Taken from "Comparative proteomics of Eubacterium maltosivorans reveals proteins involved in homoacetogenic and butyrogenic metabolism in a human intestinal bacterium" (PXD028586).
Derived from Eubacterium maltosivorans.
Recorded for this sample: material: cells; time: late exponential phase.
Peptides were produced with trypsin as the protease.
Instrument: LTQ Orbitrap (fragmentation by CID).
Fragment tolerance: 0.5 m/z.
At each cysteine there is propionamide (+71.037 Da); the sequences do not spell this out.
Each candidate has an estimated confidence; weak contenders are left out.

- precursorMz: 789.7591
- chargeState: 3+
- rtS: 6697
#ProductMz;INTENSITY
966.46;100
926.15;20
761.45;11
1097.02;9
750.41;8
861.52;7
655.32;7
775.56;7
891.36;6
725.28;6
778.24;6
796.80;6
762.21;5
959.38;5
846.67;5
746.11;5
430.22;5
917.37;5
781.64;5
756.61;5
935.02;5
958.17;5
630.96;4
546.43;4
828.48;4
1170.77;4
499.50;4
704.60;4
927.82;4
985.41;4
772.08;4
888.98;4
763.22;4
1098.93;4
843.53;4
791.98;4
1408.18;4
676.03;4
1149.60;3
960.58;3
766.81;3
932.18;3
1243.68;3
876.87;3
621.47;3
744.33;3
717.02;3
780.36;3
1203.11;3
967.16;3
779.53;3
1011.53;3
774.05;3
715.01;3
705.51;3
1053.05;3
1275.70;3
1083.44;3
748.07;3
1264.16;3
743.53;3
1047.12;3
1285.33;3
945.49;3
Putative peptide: AVVLTDNRPEDVVLAEFPQVR
Confidence in the match: 0.99
Next best: none in contention
Mods: none | Chemical formula: C105H171N29O33 | Theoretical neutral mass: 2366.2594 Da | Error: -1.7 ppm | Taxon: Eubacterium maltosivorans
Matched peaks: b12 2+ (655.32), b14 2+ (761.45), y6 (775.56), b16 2+ (861.52), b17-H2O 2+ (926.15), b17 2+ (935.02), b9 (966.46), b20 2+ (1097.02)